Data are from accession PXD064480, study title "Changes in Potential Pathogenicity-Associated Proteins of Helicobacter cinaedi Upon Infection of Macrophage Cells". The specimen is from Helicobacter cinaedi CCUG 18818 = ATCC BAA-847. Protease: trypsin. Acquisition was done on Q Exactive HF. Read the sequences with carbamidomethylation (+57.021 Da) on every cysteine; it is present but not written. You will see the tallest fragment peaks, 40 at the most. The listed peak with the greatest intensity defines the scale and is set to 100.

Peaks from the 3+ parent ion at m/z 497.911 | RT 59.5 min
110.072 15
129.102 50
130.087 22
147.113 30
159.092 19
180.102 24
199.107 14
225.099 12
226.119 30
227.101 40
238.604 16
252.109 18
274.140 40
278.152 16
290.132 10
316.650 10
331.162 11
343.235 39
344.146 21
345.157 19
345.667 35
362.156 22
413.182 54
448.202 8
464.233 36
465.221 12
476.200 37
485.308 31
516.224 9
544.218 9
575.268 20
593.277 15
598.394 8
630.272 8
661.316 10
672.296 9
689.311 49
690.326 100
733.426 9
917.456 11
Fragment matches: 147.113 -> y1 +K; 278.152 -> y2 +M; 464.233 -> y3 +W; 593.277 -> y4 +E; 690.326 -> y5 +P; 345.667 -> y5++; 917.456 -> y8 +GGL; 225.099 -> b2 +SH; 362.156 -> b3 +H; 476.200 -> b4 +N; 238.604 -> b4++; 575.268 -> b5 +V; 316.650 -> b6++ +G; 689.311 -> b7 +G; 345.157 -> b7++; 129.102 -> y1-H2O; 130.087 -> y1-NH3; 344.146 -> b3-H2O; 448.202 -> a4; 661.316 -> a7; 199.107 -> internal PE-CO; 227.101 -> internal PE; 252.109 -> internal HN; 413.182 -> internal PEW; 110.072 -> imm(H); 159.092 -> imm(W)
Best hit: SHHNVGGLPEWMK
Estimated probability: 99%
Could also be: none close
Modified residues: none
Calculated mass: 1490.7089 Da
Measured neutral mass: 1490.711 Da